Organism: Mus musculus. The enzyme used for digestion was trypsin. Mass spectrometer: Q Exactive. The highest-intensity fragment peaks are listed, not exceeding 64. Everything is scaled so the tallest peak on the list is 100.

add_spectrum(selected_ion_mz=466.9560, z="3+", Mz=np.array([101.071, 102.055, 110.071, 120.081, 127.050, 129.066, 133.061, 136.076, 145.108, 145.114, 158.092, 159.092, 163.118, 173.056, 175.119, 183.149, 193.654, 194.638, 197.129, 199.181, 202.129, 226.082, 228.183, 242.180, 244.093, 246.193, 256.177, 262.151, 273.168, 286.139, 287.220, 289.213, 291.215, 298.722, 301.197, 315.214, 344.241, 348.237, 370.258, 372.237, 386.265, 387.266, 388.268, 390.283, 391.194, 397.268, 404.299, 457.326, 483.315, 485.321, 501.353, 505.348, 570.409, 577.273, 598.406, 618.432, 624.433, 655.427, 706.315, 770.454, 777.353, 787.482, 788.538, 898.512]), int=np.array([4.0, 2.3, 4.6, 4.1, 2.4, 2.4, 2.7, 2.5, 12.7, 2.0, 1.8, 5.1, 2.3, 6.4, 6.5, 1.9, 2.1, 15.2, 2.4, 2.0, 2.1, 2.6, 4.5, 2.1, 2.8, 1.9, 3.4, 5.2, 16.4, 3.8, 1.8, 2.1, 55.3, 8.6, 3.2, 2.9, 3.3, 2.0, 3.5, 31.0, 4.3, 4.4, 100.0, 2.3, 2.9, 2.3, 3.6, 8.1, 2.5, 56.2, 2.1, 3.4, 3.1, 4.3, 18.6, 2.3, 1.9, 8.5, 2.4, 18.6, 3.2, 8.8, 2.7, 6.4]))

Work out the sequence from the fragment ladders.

The neutral mass is 1397.846 Da for the 3+ precursor at m/z 466.9560.

The y-ion series, read from the C-terminus, with a start of 19.018 (water plus a proton):
y1 291.215: +272.197 = K(+144.10)
y2 388.268: +97.053 = P
y3 501.353: +113.085 = L/I
The last y ion falls 897.50 short of MH+, which corresponds to unidentified residues

Reading from the N-terminal end, the b series starts at a proton (1.007):
b1 273.168: +272.161 = Q with the terminal +144.10
b2 372.237: +99.069 = V
b3 485.321: +113.084 = L/I
b4 598.406: +113.085 = L/I
b5 655.427: +57.021 = G
b6 770.454: +115.027 = D
b7 898.512: +128.058 = Q
From: last b ion; to: whole peptide (MH+ - H2O); difference: 482.33 = unidentified residues

The peptide comes out as (itraq4)-QVLLGDQIPK(itraq4), calculated mass 1397.849 Da. The steps do not tell L from I, so the letters chosen there are not shown by the ladders.

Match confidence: 99%
Ions assigned:
mz,ion
291.215,y(1)
388.268,y(2)
194.638,y(2)(2+)
501.353,y(3)
273.168,b(1)
372.237,b(2)
485.321,b(3)
598.406,b(4)
655.427,b(5)
770.454,b(6)
898.512,b(7)
370.258,y(2)-H2O
344.241,a(2)
457.326,a(3)
570.409,a(4)
173.056,int GD
244.093,int DQ
286.139,int LGD
101.071,imm Q
145.108,intact tag